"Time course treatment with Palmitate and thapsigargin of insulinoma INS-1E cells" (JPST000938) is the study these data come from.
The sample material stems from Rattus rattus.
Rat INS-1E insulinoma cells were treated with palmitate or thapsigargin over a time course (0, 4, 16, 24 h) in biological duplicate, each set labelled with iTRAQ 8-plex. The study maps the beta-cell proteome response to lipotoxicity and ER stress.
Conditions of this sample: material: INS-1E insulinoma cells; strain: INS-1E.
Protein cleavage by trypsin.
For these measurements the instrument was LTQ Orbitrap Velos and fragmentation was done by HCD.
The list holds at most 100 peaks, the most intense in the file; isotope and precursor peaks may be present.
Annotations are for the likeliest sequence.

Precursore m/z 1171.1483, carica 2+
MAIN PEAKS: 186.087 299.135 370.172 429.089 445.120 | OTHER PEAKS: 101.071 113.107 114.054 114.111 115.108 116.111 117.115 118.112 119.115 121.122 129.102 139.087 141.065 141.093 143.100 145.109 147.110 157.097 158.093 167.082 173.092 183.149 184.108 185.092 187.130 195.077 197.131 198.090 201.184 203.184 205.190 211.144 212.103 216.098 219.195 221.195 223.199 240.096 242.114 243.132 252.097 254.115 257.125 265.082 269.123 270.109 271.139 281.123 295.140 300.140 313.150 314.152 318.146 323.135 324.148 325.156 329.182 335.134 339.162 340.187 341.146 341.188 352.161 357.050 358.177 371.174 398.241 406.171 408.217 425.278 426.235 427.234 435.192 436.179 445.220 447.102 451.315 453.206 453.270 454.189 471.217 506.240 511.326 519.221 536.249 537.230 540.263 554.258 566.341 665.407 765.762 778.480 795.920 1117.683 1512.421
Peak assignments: 451.315 (y1 +K(itraq8)) | 566.341 (y2 +D) | 665.407 (y3 +V) | 778.480 (y4 +L) | 1117.683 (y7 +PLE) | 185.092 (b2 +(ac)-AA) | 299.135 (b3 +N) | 370.172 (b4 +A) | 471.217 (b5 +T) | 167.082 (b2-H2O) | 281.123 (b3-H2O) | 352.161 (b4-H2O) | 453.206 (b5-H2O) | 454.189 (b5-NH3) | 554.258 (b6-H2O) | 157.097 (a2) | 271.139 (a3) | 257.125 (internal ANA) | 295.140 (internal TNP-H2O) | 313.150 (internal TNP) | 329.182 (internal SQL) | 340.187 (internal PLE) | 426.235 (internal PSQL) | 453.270 (internal LPLE) | 101.071 (Q immonium) | 113.107 (reporter) | 114.111 (reporter) | 115.108 (reporter) | 116.111 (reporter) | 117.115 (reporter) | 118.112 (reporter) | 119.115 (reporter) | 121.122 (reporter) | 300.140 (b3 isotope) | 314.152 (internal TNP isotope) | 341.188 (internal PLE isotope) | 371.174 (b4 isotope) | 427.234 (internal PSQL isotope)
Best match: (ac)-AANATTNPSQLLPLELVDK(itraq8)
How sure: 0.90
Theoretical neutral mass: 2340.2843 Da
Matched intensity: 41%
Cleavages seen: 9 of 18
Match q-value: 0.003
Measured neutral mass: 2340.282 Da